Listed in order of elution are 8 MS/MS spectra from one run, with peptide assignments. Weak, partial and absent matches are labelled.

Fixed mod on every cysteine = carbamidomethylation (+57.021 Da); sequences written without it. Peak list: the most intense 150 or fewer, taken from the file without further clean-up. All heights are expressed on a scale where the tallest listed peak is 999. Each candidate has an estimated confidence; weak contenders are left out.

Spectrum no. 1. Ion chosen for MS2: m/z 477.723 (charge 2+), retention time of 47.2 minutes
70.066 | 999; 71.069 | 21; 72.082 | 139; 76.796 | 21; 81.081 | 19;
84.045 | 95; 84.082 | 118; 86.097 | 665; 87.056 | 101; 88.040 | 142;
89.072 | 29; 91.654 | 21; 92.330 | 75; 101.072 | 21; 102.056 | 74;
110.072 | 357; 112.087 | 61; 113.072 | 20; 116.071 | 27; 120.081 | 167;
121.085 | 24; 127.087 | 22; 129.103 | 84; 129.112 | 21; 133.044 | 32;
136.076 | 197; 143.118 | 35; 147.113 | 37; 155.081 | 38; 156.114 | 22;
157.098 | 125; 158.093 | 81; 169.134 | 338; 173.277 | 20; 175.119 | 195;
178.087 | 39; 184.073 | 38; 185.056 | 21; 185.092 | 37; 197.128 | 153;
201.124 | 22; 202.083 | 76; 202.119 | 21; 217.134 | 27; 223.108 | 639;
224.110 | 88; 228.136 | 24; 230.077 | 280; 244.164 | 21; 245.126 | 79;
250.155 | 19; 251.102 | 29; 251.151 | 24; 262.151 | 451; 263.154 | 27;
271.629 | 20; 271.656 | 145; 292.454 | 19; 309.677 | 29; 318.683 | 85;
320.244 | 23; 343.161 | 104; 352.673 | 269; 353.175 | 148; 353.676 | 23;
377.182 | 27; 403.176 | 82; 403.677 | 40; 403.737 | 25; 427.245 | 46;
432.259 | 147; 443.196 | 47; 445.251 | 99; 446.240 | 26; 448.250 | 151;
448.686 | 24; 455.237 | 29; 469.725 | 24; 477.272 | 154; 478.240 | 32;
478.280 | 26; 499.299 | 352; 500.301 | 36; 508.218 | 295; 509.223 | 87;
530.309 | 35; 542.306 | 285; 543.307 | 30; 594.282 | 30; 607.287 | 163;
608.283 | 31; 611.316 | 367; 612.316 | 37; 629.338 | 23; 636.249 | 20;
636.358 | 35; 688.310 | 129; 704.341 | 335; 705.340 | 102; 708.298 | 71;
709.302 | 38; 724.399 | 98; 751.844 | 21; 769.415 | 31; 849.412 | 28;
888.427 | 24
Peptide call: SYPVMDSR
Match probability: 99%
Explained peaks: imm P at 70.066 | imm P isotope at 71.069 | imm V at 72.082 | imm D at 88.040 | imm R-NH3 at 112.087 | imm R at 129.112 | imm Y at 136.076 | y1-NH3 at 158.093 | y1 at 175.119 | a2 at 223.108 | a2 isotope at 224.110 | y2-NH3 at 245.126 | b2 at 251.102 | y2 at 262.151 | y2 isotope at 263.154 | y6++ at 352.673 | y6++ isotope at 353.175 | y6++ 2nd isotope at 353.676 | y3 at 377.182 | internal PVMD at 443.196 | y4 at 508.218 | y4 isotope at 509.223 | y5 at 607.287 | y6 at 704.341 | y6 isotope at 705.340

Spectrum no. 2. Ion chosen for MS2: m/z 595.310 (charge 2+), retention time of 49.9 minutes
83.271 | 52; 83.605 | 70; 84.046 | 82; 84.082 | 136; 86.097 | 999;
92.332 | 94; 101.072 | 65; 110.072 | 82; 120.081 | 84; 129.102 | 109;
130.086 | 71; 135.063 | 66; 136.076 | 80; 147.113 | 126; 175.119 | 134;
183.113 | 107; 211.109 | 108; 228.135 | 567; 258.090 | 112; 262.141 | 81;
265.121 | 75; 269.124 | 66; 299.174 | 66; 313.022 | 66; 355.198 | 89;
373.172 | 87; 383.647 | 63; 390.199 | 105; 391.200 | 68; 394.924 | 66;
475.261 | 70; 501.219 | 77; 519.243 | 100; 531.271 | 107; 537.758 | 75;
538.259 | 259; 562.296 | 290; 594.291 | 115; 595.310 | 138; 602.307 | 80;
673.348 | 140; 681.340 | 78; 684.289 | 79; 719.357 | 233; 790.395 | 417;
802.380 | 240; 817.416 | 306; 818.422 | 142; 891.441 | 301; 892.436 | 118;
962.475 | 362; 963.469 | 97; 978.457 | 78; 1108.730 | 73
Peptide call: LNATASLEQDK
Match probability: 99%
Explained peaks: imm E-H2O at 84.046 | imm K-NH3 at 84.082 | imm L/I at 86.097 | imm Q at 101.072 | y1-H2O at 129.102 | y1-NH3 at 130.086 | y1 at 147.113 | b2-NH3 at 211.109 | b2 at 228.135 | y2 at 262.141 | b3 at 299.174 | y3-NH3 at 373.172 | y3 at 390.199 | y4 at 519.243 | precursor++ at 595.310 | y6 at 719.357 | y7 at 790.395 | y8 at 891.441 | y9 at 962.475

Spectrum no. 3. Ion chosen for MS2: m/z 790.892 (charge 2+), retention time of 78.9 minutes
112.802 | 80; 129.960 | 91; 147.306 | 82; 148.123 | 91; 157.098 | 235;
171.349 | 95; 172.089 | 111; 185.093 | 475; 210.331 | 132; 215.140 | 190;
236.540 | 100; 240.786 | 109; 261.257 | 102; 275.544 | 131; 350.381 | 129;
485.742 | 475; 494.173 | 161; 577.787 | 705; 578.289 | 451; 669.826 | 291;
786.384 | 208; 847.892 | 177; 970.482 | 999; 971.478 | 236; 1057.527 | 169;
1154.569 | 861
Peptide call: ELPSPSPSWAEQPR
Match probability: 90%
Explained peaks: internal PS-CO at 157.098 | internal PS at 185.093 | a2 at 215.140 | y8++ at 485.742 | y10++ at 577.787 | y10++ isotope at 578.289 | y12++ at 669.826 | y6 at 786.384 | y8 at 970.482 | y8 isotope at 971.478 | y9 at 1057.527 | y10 at 1154.569

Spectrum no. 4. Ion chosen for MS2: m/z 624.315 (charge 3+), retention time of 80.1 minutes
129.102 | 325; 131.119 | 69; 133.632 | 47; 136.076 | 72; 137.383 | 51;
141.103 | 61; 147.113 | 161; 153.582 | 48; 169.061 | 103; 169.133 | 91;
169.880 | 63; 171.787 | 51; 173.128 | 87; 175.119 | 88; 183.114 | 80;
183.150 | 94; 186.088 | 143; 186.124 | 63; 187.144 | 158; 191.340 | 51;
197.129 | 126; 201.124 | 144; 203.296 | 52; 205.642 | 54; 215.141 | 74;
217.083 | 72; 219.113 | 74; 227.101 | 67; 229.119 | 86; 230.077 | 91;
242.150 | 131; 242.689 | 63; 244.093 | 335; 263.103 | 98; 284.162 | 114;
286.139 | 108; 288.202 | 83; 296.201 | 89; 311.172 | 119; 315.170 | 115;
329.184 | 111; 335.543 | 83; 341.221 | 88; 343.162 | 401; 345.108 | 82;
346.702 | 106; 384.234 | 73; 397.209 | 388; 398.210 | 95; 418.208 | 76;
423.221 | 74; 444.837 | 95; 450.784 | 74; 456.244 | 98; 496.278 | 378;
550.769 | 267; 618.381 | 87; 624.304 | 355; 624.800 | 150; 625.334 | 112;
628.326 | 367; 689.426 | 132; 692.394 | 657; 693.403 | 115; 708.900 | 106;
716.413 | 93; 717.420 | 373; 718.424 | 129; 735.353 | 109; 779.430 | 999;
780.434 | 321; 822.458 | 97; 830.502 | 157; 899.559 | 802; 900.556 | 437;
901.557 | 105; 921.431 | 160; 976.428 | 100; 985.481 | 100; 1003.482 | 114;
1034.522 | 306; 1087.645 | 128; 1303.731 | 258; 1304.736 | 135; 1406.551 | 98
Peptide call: IQSSNSFDNVSPVVSYK
Match probability: 90%
Explained peaks: y1-H2O at 129.102 | imm Y at 136.076 | y1 at 147.113 | b2 at 242.150 | internal VSP at 284.162 | b3-H2O at 311.172 | b3 at 329.184 | y6++ at 346.702 | y3 at 397.209 | y3 isotope at 398.210 | y4 at 496.278 | y6 at 692.394 | y6 isotope at 693.403 | y7 at 779.430 | y7 isotope at 780.434

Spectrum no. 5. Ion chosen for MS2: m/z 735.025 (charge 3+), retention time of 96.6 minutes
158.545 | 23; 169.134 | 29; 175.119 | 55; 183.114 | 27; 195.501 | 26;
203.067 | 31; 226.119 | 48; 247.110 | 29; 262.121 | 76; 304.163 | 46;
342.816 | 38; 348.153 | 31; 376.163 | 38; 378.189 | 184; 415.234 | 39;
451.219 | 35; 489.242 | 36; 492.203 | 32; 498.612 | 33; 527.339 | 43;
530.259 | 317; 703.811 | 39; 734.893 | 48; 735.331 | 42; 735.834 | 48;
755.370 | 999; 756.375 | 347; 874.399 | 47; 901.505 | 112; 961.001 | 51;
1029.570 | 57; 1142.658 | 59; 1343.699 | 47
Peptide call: EAFLENSTLSDQLPQPEER
Match probability: 90%
Explained peaks: y1 at 175.119 | internal SD at 203.067 | internal PQ at 226.119 | y2 at 304.163 | b3 at 348.153 | y6++ at 378.189 | y4 at 530.259 | y6 at 755.370 | y6 isotope at 756.375 | b8-H2O at 874.399

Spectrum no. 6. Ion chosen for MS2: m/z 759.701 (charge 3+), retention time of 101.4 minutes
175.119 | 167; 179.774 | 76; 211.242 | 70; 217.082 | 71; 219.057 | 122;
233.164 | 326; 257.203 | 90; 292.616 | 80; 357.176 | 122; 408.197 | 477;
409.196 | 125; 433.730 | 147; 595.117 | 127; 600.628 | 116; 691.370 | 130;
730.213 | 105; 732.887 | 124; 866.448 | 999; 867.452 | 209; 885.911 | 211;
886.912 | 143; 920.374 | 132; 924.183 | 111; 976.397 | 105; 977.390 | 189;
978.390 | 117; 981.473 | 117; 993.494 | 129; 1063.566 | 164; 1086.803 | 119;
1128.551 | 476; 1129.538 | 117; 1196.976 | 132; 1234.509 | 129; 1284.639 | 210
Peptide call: FIM(+15.99)VPSGNMGVFDPTEIHNR
Match probability: 90%
Explained peaks: y1 at 175.119 | a2 at 233.164 | b3 at 408.197 | b3 isotope at 409.196 | y7++ at 433.730 | y7 at 866.448 | y7 isotope at 867.452 | y16++ at 885.911 | y8 at 981.473 | y9 at 1128.551 | y11 at 1284.639

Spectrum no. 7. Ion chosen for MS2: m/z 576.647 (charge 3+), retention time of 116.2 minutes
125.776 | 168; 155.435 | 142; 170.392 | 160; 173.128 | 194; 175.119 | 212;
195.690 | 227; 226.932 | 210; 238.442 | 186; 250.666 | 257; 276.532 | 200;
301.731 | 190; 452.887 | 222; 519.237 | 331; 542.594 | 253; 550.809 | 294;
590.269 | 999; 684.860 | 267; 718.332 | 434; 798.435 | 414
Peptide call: LPFTIPELVQASPCR
Match probability: 90%
Explained peaks: y1 at 175.119 | y4 at 519.237 | y5 at 590.269 | y6 at 718.332 | b7 at 798.435

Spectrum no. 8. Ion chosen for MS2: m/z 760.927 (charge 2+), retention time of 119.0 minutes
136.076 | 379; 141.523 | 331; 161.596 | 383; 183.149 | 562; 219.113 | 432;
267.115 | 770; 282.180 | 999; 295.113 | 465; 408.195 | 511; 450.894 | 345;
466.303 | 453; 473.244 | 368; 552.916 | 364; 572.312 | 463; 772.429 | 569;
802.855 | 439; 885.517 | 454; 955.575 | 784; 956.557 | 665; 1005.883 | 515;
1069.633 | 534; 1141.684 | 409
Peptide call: YMLASPDVASILLK
Match probability: 60%
Explained peaks: imm Y at 136.076 | a2 at 267.115 | b2 at 295.113 | b3 at 408.195 | y9 at 955.575

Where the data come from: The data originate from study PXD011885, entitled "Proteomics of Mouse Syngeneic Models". The specimen is from Mus musculus. Conditions of this sample: strain: RENCA; tumor type: renal cancer; extract: membrane-enriched fraction. The peptides result from digestion with trypsin. Spectra from Q Exactive, fragmentation method HCD.